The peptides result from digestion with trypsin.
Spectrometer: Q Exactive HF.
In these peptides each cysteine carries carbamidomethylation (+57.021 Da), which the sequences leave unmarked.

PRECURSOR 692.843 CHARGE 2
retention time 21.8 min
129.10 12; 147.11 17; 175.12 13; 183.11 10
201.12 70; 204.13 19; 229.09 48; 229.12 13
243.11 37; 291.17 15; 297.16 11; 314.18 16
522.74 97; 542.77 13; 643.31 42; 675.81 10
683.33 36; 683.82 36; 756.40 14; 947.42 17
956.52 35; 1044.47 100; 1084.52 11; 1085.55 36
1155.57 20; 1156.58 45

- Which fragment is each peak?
  229.09 b2 | 643.31 y5 | 1085.55 y9 | 956.52 y8 | 756.40 y6 | 175.12 y1

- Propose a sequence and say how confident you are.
  NNAESLIHTTER
ID confidence: confident
Also possible: none